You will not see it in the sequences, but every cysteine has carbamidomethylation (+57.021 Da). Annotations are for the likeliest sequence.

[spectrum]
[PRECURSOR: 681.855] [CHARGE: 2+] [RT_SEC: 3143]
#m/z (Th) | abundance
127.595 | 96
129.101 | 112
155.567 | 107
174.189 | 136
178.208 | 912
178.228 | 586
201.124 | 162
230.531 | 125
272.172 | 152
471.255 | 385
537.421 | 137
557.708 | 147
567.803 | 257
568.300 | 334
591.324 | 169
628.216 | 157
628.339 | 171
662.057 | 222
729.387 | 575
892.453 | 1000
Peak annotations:
m/z 272.172: y2 +PR
m/z 628.339: y5 +IEN
m/z 729.387: y6 +T
m/z 892.453: y7 +Y
m/z 567.803: y8 2+ +K[GG]
m/z 471.255: b3 +DLK[GG]
m/z 201.124: a2
m/z 568.300: y8 2+ iso1
Top candidate: DLK[GG]YTIENPR (confidence 99%)
Calculated mass: 1361.6939 Da
From protein: Staphylococcal nuclease domain-containing protein 1 (SND1, Q7KZF4)
Protein positions: 175-184
Protein's organism: Homo sapiens
Order not shown by the fragments: D1-L2, I6-N8, P9-R10

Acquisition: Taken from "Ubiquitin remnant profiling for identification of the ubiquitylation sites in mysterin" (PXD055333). In terms of species, the sample is from Homo sapiens. Digestion enzyme: trypsin. MS2 spectra: HCD, acquired on Orbitrap Fusion Lumos.